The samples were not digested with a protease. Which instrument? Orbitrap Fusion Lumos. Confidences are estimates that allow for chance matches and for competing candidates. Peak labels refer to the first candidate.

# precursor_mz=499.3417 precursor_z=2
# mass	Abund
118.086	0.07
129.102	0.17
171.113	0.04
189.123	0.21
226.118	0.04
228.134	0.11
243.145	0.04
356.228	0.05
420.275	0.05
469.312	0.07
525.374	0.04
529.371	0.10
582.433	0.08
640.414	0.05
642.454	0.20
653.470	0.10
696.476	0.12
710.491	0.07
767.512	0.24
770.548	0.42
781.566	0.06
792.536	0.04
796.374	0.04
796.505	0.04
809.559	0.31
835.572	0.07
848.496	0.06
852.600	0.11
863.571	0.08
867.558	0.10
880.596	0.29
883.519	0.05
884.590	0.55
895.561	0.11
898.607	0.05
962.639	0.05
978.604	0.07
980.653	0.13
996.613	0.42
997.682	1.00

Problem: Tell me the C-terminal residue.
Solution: V = valine.

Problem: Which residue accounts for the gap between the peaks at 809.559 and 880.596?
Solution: For a gap of 71.037, the match is alanine (A), with residue mass 71.037.

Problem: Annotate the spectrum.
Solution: 118.086 is y1, 189.123 is y2, 529.371 is y5, 642.454 is y6, 770.548 is y7, 884.590 is y8, 228.134 is b2, 356.228 is b3, 469.312 is b4, 710.491 is b6, 809.559 is b7, 880.596 is b8, 171.113 is y2-H2O, 867.558 is y8-NH3, 792.536 is b7-NH3, 863.571 is b8-NH3, 781.566 is a7, 852.600 is a8, 243.145 is internal-NK

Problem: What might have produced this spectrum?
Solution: {"INKIKLVAV": "secure"}

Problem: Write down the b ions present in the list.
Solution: b2, b3, b4, b6, b7 and b8.

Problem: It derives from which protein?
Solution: GRIP and coiled-coil domain-containing protein 2 (GCC2, Q8IWJ2), residues 967 to 975.

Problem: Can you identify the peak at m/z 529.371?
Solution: The m/z 529.371 peak is y5, meaning the last 5 residues (KLVAV), charge 1+.